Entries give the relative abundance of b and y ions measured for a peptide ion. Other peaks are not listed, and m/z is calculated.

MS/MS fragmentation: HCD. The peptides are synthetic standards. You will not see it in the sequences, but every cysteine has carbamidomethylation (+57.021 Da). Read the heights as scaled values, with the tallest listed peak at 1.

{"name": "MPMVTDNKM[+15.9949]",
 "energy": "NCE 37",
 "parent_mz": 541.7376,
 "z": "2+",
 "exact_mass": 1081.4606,
 "ions": [[166.053,0.43,"y1"],[229.101,1.00,"b2"],[294.148,0.32,"y2"],[360.141,0.59,"b3"],[408.191,0.39,"y3"],[459.209,0.26,"b4"],[459.215,0.26,"b8²⁺"],[476.217,0.16,"y8²⁺"],[523.218,0.18,"y4"],[560.257,0.24,"b5"],[624.266,0.53,"y5"],[675.284,0.03,"b6"],[723.334,0.42,"y6"],[854.375,0.27,"y7"],[917.422,0.01,"b8"],[951.427,0.09,"y8"]]}

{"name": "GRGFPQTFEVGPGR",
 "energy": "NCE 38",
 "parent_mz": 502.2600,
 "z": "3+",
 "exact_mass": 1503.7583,
 "ions": [[165.100,0.04,"y3²⁺"],[175.119,0.24,"y1"],[193.611,0.02,"y4²⁺"],[214.130,0.02,"b2"],[232.140,0.07,"y2"],[258.140,0.28,"b5²⁺"],[271.151,0.06,"b3"],[322.169,0.02,"b6²⁺"],[329.193,0.22,"y3"],[372.693,0.05,"b7²⁺"],[386.215,1.00,"y4"],[418.220,0.66,"b4"],[485.283,0.90,"y5"],[515.273,0.03,"b5"],[614.326,0.65,"y6"],[643.331,0.32,"b6"],[744.379,0.23,"b7"],[761.394,0.34,"y7"],[862.442,0.21,"y8"],[891.447,0.02,"b8"],[1020.490,0.09,"b9"]]}

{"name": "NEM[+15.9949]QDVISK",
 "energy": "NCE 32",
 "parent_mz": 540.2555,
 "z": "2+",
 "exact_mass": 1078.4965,
 "ions": [[147.113,0.25,"y1"],[234.145,1.00,"y2"],[244.093,0.35,"b2"],[345.195,0.01,"y6²⁺"],[347.229,0.43,"y3"],[391.128,0.21,"b3"],[418.713,0.11,"y7²⁺"],[446.297,0.20,"y4"],[483.234,0.04,"y8²⁺"],[519.187,0.02,"b4"],[561.324,0.25,"y5"],[634.214,0.06,"b5"],[689.383,0.34,"y6"],[733.282,0.04,"b6"],[836.418,0.30,"y7"],[846.366,0.01,"b7"],[965.461,0.02,"y8"]]}

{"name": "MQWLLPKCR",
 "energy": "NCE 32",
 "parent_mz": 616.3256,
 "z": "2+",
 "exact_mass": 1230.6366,
 "ions": [[175.119,0.10,"y1"],[260.106,0.70,"b2"],[335.150,0.03,"y2"],[337.194,0.03,"y5²⁺"],[446.186,0.31,"b3"],[463.245,0.02,"y3"],[486.776,0.17,"y7²⁺"],[550.805,0.04,"y8²⁺"],[559.270,0.12,"b4"],[560.297,1.00,"y4"],[673.381,0.57,"y5"],[786.465,0.48,"y6"],[972.545,0.83,"y7"],[1100.603,0.04,"y8"]]}

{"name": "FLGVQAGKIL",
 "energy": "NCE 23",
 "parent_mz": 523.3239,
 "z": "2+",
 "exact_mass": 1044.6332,
 "ions": [[132.102,0.11,"y1"],[245.186,0.15,"y2"],[261.160,0.41,"b2"],[315.203,0.02,"y6²⁺"],[318.181,0.17,"b3"],[373.281,0.02,"y3"],[393.248,0.02,"y8²⁺"],[401.235,0.04,"b8²⁺"],[417.250,0.18,"b4"],[430.302,0.15,"y4"],[449.790,0.09,"y9²⁺"],[457.777,0.09,"b9²⁺"],[501.340,0.21,"y5"],[545.308,0.08,"b5"],[616.345,0.06,"b6"],[629.398,0.42,"y6"],[673.367,0.04,"b7"],[728.466,0.09,"y7"],[785.488,1.00,"y8"],[801.462,0.18,"b8"],[898.572,0.05,"y9"],[914.546,0.11,"b9"]]}

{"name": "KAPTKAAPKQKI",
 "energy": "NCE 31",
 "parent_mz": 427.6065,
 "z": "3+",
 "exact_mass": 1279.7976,
 "ions": [[132.102,0.06,"y1"],[200.139,0.13,"b2"],[260.197,0.18,"y2"],[307.205,0.21,"y5²⁺"],[334.708,0.05,"b7²⁺"],[342.724,0.04,"y6²⁺"],[388.255,0.09,"y3"],[398.240,0.14,"b4"],[442.290,0.12,"y8²⁺"],[447.282,0.04,"b9²⁺"],[492.814,0.08,"y9²⁺"],[511.311,0.10,"b10²⁺"],[516.350,0.04,"y4"],[526.335,0.04,"b5"],[541.340,1.00,"y10²⁺"],[575.359,0.05,"b11²⁺"],[576.859,0.41,"y11²⁺"],[597.372,0.03,"b6"],[613.403,0.39,"y5"],[668.409,0.04,"b7"],[684.440,0.15,"y6"],[755.477,0.21,"y7"],[883.572,0.08,"y8"],[984.620,0.05,"y9"]]}

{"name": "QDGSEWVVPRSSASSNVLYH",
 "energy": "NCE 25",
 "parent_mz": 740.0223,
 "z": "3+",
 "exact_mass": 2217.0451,
 "ions": [[156.077,0.78,"y1"],[244.093,0.18,"b2"],[319.140,0.43,"y2"],[388.146,0.05,"b4"],[432.224,0.10,"y3"],[517.189,0.03,"b5"],[610.805,0.06,"y11²⁺"],[645.336,0.02,"y5"],[659.331,1.00,"y12²⁺"],[703.268,0.03,"b6"],[708.865,0.97,"y13²⁺"],[732.367,0.06,"y6"],[758.399,0.79,"y14²⁺"],[787.366,0.03,"b15²⁺"],[802.337,0.03,"b7"],[819.400,0.04,"y7"],[844.387,0.05,"b16²⁺"],[851.439,0.65,"y15²⁺"],[890.437,0.04,"y8"],[893.921,0.05,"b17²⁺"],[901.405,0.04,"b8"],[915.960,0.16,"y16²⁺"],[950.463,0.02,"b18²⁺"],[959.476,0.06,"y17²⁺"],[977.469,0.02,"y9"],[987.987,0.26,"y18²⁺"],[1045.500,0.14,"y19²⁺"],[1064.501,0.02,"y10"],[1317.655,0.03,"y12"]]}

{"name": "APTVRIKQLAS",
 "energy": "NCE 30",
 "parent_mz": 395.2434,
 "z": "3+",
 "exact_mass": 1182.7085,
 "ions": [[106.050,0.57,"y1"],[169.097,0.22,"b2"],[177.087,0.27,"y2"],[270.145,0.02,"b3"],[290.171,0.04,"y3"],[383.750,0.07,"b7²⁺"],[418.230,0.02,"y4"],[447.780,0.49,"b8²⁺"],[457.793,0.14,"y8²⁺"],[504.322,0.79,"b9²⁺"],[508.317,1.00,"y9²⁺"],[525.314,0.03,"b5"],[539.840,0.02,"b10²⁺"],[546.325,0.05,"y5"],[556.843,0.85,"y10²⁺"],[638.398,0.01,"b6"],[659.409,0.01,"y6"],[766.493,0.08,"b7"],[815.510,0.03,"y7"],[894.552,0.06,"b8"],[914.578,0.02,"y8"],[1015.626,0.03,"y9"]]}

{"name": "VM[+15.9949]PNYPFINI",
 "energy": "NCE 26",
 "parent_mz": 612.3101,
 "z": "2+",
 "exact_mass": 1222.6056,
 "ions": [[132.102,0.34,"y1"],[246.145,1.00,"y2"],[247.111,0.20,"b2"],[603.350,0.29,"y5"],[621.270,0.65,"b5"],[865.391,0.80,"b7"],[978.475,0.65,"b8"]]}

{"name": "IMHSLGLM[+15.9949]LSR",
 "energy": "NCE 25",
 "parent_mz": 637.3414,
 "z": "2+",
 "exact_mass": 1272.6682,
 "ions": [[175.119,0.06,"y1"],[262.151,0.02,"y2"],[375.235,0.02,"y3"],[382.191,0.23,"b3"],[469.223,0.09,"b4"],[506.770,0.06,"b9²⁺"],[515.279,1.00,"y9²⁺"],[522.270,0.02,"y4"],[580.799,0.17,"y10²⁺"],[582.307,0.08,"b5"],[639.328,0.02,"b6"],[692.376,0.18,"y6"],[805.460,0.11,"y7"],[892.492,0.31,"y8"],[1029.551,0.13,"y9"]]}

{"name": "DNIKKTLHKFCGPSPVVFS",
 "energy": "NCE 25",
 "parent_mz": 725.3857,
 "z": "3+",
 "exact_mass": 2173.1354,
 "ions": [[106.050,0.10,"y1"],[230.077,0.03,"b2"],[253.118,0.65,"y2"],[352.187,0.05,"y3"],[635.340,0.04,"y6"],[813.925,0.09,"b14²⁺"],[911.985,0.68,"b16²⁺"],[961.519,1.00,"b17²⁺"],[1035.054,0.08,"b18²⁺"]]}

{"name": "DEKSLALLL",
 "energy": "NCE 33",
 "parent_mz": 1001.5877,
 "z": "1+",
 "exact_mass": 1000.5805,
 "ions": [[245.077,0.14,"b2"],[245.186,0.06,"y2"],[373.172,0.45,"b3"],[460.204,0.71,"b4"],[573.288,0.58,"b5"],[644.325,1.00,"b6"],[757.409,0.98,"b7"],[870.493,0.44,"b8"]]}